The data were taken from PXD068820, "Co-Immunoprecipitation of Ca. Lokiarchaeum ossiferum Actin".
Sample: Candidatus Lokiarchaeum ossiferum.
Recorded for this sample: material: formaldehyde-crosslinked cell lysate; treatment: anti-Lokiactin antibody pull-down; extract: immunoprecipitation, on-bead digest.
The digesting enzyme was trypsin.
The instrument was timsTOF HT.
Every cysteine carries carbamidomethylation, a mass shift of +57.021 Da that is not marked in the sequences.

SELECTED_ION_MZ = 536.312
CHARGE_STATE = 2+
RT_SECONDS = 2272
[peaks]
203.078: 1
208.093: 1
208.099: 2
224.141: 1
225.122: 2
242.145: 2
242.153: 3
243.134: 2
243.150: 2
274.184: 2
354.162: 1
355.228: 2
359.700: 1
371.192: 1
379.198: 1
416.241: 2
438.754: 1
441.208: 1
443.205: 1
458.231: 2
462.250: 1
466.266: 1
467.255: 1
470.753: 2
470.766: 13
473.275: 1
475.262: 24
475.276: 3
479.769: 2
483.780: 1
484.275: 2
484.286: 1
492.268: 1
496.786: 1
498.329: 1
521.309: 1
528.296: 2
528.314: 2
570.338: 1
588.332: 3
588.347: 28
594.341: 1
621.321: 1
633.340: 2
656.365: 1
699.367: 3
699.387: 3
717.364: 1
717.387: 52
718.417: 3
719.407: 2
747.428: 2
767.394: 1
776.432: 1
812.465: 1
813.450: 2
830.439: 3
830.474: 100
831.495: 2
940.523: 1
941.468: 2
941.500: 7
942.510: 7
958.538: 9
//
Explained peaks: 274.184 y(2), 475.262 y(4), 588.347 y(5), 717.387 y(6), 830.474 y(7), 958.538 y(8), 479.769 y(8)(2+), 242.153 b(2), 355.228 b(3), 484.275 b(4), 458.231 y(4)-NH3, 570.338 y(5)-H2O, 699.387 y(6)-H2O, 812.465 y(7)-H2O, 813.450 y(7)-NH3, 940.523 y(8)-H2O, 941.500 y(8)-NH3, 470.766 y(8)-H2O(2+), 224.141 b(2)-H2O, 225.122 b(2)-NH3, 466.266 b(4)-H2O, 467.255 b(4)-NH3, 243.134 internal-IE, 371.192 internal-QIE, 942.510 y(8)-NH3 13C
First choice: IQIEISNVR
How sure: 99%
Other contenders: none
Formula: C46H82N14O15; Calculated mass: 1070.6084 Da; Share of listed intensity explained: 80%; Cleavages seen: 6 of 8; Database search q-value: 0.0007; From protein: Phosphoserine phosphatase (NEF87_004048, A0ABY6HWM6); Organism: Candidatus Lokiarchaeum